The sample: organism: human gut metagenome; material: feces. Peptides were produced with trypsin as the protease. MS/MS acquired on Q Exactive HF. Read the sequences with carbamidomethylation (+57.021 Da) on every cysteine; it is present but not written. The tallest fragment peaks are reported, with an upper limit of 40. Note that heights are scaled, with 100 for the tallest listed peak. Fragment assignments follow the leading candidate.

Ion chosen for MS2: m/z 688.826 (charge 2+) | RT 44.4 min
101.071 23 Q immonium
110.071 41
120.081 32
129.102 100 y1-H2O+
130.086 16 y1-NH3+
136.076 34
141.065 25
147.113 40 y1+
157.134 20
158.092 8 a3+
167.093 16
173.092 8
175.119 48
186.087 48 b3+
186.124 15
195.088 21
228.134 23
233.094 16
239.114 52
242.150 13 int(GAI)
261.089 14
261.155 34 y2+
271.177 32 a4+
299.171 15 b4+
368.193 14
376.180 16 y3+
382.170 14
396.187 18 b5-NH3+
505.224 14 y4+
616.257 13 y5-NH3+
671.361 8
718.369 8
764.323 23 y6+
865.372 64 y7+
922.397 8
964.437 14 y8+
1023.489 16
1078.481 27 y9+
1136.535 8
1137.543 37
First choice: GGAINVTMQEDNK
Confidence in the match: confident
Theoretical neutral mass: 1375.6402 Da; Explained intensity: 52%; Backbone bonds with an ion: 9 of 12; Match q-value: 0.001; Measured neutral mass: 1375.637 Da